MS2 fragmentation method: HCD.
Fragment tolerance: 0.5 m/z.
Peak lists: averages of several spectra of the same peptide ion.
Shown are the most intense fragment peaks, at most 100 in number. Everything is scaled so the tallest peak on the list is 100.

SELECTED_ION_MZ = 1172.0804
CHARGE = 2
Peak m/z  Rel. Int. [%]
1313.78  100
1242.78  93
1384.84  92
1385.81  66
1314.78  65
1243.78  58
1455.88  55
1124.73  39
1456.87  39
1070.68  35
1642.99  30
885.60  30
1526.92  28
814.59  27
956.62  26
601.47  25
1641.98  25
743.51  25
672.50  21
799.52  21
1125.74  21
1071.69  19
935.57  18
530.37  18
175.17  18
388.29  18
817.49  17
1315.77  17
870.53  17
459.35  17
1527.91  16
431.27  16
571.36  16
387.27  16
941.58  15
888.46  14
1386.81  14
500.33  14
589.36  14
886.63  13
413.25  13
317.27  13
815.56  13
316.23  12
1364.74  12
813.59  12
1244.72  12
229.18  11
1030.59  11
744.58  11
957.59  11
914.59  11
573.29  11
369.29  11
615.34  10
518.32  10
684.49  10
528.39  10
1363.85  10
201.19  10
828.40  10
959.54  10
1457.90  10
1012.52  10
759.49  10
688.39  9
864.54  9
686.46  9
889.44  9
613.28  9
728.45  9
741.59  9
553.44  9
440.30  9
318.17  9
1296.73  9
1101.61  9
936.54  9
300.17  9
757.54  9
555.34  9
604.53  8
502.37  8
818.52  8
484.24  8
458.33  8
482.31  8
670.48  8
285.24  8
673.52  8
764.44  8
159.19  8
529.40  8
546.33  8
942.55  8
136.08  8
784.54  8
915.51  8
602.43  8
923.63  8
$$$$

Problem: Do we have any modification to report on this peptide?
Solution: No reportable modification.

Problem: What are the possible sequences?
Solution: ASLDSDLDAAAAATNAAAAAAAAAAAR
P(correct): 0.99

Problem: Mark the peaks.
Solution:
- b2+, 159.19
- y1+, 175.17
- y3+, 317.27
- b4-H2O+, 369.29
- b4+, 387.27
- y4+, 388.29
- y5+, 459.35
- y6+, 530.37
- b6-H2O+, 571.36
- b6+, 589.36
- y7+, 601.47
- y7+ 13C, 602.43
- y8+, 672.50
- y8+ 13C, 673.52
- y18++, 728.45
- y9+, 743.51
- y9+ 13C, 744.58
- b8-H2O+, 799.52
- y10+, 814.59
- y10+ 13C, 815.56
- b8+, 817.49
- b8+ 13C, 818.52
- b9-H2O+, 870.53
- y11+, 885.60
- y11+ 13C, 886.63
- b9+, 888.46
- b9+ 13C, 889.44
- y22++, 935.57
- b10-H2O+, 941.58
- y12+, 956.62
- y12+ 13C, 957.59
- b10+, 959.54
- b11-H2O+, 1012.52
- b11+, 1030.59
- y13+, 1070.68
- y13+ 13C, 1071.69
- b12+, 1101.61
- y15+, 1242.78
- y15+ 13C, 1243.78
- y16-NH3+, 1296.73
- y16+, 1313.78
- y16+ 13C, 1314.78
- y17+, 1384.84
- y17+ 13C, 1385.81
- y18+, 1455.88
- y18+ 13C, 1456.87
- y19+, 1526.92
- y19+ 13C, 1527.91
- y20+, 1641.98
- y20+ 13C, 1642.99

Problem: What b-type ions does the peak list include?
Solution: b2, b4, b6, b8, b9, b10, b11 and b12.

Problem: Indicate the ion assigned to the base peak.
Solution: Identity of m/z 1313.78: y16+ - the last 16 residues (AATNAAAAAAAAAAAR), charge 1+.

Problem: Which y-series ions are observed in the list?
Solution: y1, y3, y4, y5, y6, y7, y8, y9, y10, y11, y12, y13, y15, y16, y17, y18, y19, y20 and y22.